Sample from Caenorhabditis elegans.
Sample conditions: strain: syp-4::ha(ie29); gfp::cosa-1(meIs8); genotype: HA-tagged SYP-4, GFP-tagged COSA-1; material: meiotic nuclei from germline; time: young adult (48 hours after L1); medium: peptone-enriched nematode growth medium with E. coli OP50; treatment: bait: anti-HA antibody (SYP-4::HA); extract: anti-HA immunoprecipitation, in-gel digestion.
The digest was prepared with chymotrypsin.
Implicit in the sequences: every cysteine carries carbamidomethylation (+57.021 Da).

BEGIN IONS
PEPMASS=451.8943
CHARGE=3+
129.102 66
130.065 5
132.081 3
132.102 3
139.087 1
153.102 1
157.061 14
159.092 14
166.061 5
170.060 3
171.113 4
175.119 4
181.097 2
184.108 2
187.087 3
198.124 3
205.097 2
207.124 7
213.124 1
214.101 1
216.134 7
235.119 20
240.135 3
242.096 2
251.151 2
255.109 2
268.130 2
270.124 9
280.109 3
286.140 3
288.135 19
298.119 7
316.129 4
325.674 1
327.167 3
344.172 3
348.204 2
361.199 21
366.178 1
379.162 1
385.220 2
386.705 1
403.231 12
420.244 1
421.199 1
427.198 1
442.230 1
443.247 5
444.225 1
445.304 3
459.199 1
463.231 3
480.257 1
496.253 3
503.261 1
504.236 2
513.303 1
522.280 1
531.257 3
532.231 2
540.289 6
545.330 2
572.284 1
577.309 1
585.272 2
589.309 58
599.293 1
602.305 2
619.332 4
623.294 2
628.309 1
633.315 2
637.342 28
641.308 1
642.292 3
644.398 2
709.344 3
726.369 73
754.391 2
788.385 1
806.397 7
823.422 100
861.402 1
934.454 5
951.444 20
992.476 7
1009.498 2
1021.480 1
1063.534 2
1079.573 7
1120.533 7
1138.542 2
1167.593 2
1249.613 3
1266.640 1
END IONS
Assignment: SKEWPHIDRW (high)
Elemental formula: C63H88N18O16
Calculated mass: 1352.6626 Da
Precursor mass error: -1.1 ppm
Explained intensity: 60%
Backbone bonds with an ion: 8 of 9
Organism: Caenorhabditis elegans
Neutral mass: 1352.661 Da
Residues the ladder does not order: I7-D8
Fragment matches:
205.097 y1
361.199 y2
589.309 y4
726.369 y5
823.422 y6
1009.498 y7
1138.542 y8
1266.640 y9
216.134 b2
531.257 b4
628.309 b5
187.087 y1-H2O
344.172 y2-NH3
459.199 y3-NH3
572.284 y4-NH3
709.344 y5-NH3
806.397 y6-NH3
992.476 y7-NH3
496.253 y7-H2O++
1120.533 y8-H2O
1249.613 y9-NH3
198.124 b2-H2O
327.167 b3-H2O
503.261 a4
207.124 internal-PH-CO
235.119 internal-PH
251.151 internal-HI
288.135 internal-EW-CO
298.119 internal-EW-H2O
316.129 internal-EW
348.204 internal-PHI
366.178 internal-HID
385.220 internal-IDR
421.199 internal-WPH
444.225 internal-KEW
463.231 internal-PHID
522.280 internal-HIDR
619.332 internal-PHIDR
159.092 imm W